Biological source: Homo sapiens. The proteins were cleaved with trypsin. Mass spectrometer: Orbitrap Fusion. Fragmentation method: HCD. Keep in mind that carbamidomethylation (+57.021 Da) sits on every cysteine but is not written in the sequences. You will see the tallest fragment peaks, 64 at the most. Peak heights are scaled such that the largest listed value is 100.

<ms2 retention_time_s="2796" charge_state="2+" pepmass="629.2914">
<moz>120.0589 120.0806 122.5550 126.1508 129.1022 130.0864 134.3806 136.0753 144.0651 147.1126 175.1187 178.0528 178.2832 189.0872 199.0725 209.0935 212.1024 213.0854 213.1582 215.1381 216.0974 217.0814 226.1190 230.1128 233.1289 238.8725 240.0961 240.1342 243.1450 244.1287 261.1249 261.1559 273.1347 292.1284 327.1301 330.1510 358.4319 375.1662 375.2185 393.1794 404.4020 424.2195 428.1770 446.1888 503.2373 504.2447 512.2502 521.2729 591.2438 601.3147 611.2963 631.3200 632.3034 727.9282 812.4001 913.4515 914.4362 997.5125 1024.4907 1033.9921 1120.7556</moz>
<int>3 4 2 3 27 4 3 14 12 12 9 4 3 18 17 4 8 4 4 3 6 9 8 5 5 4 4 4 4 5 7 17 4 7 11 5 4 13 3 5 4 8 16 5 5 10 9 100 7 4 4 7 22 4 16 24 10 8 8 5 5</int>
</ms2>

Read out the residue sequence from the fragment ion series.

Charge 2+ and m/z 629.2914 put the neutral mass of the precursor at 1256.568 Da.

The y ladder begins at 19.018 (water plus a proton) and is read from the C-terminus:
y1 147.1126: +128.0948 = K
y2 261.1559: +114.0433 = N
y3 424.2195: +163.0636 = Y
y4 521.2729: +97.0534 = P
y6 812.4001: +291.1272 = possibly Q + Y
y7 913.4515: +101.0514 = T
Delta mass, final y ion to intact peptide (MH+): 344.12 = a gap, left open

The b ions, taken from the N-terminus, build up from a proton (1.007):
b2 217.0814: +216.0741 = possibly D + T, or E + S
b4 446.1888: +229.1074 = possibly Q + T

b 217.0814 plus y 913.4515 differs from the neutral mass plus two protons by 128.05 = Q

That gives (216.0741 Da)QT(291.1272 Da)PYNK; these steps do not settle the rest.

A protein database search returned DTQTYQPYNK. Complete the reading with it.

216.0741: DT, 216.075 by calculation
291.1272: YQ, 291.122 by calculation
Its calculated mass is 1256.567 Da, and the precursor gives 1256.568.

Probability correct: 0.99
Peak identities: {"y1-H2O": 129.1022, "y1-NH3": 130.0864, "imm. Y": 136.0753, "y1": 147.1126, "a2": 189.0872, "b2-H2O": 199.0725, "internal TQ-H2O": 212.1024, "b2": 217.0814, "internal QP": 226.1190, "internal TQ": 230.1128, "internal PY-CO": 233.1289, "y2-H2O": 243.1450, "y2-NH3": 244.1287, "internal PY": 261.1249, "y2": 261.1559, "internal YQ": 292.1284, "b3-H2O": 327.1301, "internal PYN": 375.1662, "internal QTY": 393.1794, "y3": 424.2195, "b4-H2O": 428.1770, "b4": 446.1888, "y4-NH3": 504.2447, "y8-H2O++": 512.2502, "y4": 521.2729, "b5-H2O": 591.2438, "y5-NH3": 632.3034, "y6": 812.4001, "y7": 913.4515}